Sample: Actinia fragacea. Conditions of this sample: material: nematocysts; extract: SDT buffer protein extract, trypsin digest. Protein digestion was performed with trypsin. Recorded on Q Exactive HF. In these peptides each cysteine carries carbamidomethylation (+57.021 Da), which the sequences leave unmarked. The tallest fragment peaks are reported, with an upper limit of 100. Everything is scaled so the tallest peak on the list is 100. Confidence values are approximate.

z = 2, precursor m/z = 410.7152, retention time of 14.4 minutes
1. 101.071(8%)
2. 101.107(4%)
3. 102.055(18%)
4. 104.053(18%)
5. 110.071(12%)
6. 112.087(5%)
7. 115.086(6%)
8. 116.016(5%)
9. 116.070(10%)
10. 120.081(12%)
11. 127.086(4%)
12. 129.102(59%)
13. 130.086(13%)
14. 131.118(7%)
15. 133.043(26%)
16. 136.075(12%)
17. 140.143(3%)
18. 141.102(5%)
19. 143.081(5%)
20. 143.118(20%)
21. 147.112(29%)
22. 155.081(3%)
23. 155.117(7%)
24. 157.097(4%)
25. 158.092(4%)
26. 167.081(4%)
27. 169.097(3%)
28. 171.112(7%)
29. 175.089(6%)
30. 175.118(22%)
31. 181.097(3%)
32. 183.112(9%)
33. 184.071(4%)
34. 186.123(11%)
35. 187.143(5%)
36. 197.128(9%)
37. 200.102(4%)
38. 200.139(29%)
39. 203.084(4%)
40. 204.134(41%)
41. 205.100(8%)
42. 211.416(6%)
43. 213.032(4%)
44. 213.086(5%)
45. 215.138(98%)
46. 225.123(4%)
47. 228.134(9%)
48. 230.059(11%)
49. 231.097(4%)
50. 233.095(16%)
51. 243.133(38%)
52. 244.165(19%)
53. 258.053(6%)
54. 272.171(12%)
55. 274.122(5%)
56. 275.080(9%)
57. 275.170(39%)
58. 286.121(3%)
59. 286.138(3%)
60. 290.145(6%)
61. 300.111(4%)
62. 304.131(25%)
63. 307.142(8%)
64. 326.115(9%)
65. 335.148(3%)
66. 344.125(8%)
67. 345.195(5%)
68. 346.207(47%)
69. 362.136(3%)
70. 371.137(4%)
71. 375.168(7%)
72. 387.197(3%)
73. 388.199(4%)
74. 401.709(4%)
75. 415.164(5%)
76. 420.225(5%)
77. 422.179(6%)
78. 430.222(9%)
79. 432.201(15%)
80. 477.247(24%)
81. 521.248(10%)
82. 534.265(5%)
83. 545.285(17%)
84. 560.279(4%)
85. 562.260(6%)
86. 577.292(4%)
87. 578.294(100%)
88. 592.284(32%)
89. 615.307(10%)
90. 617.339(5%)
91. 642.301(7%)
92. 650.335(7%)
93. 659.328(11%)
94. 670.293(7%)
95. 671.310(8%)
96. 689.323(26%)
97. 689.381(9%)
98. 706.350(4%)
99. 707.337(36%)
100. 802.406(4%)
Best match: LETMAAGK
Match probability: 99%
Elemental formula: C34H61N9O12S
Calculated monoisotopic mass: 819.4160 Da
Explained intensity: 57%
Backbone bonds with an ion: 7 of 7
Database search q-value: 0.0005
Order not fixed by the main ion series: none
Annotation: 101.107 = imm. K | 102.055 = imm. E | 104.053 = imm. M | 115.086 = int(AA-CO) | 129.102 = y1-H2O | 130.086 = y1-NH3 | 143.081 = int(AA) | 147.112 = y1 | 175.089 = int(MA-CO) | 186.123 = y2-H2O | 200.102 = int(AAG) | 203.084 = int(MA) | 204.134 = y2 | 205.100 = int(TM-CO) | 213.086 = int(ET-H2O) | 215.138 = a2 | 225.123 = b2-H2O | 231.097 = int(ET) | 233.095 = int(TM) | 243.133 = b2 | 274.122 = int(MAA) | 275.170 = y3 | 286.121 = int(TMA-H2O) | 304.131 = int(TMA) | 344.125 = int(ETM-H2O) | 346.207 = y4 | 362.136 = int(ETM) | 375.168 = int(TMAA) | 401.709 = parent-H2O++ | 477.247 = y5 | 560.279 = y6-H2O | 578.294 = y6 | 689.323 = y7-H2O | 707.337 = y7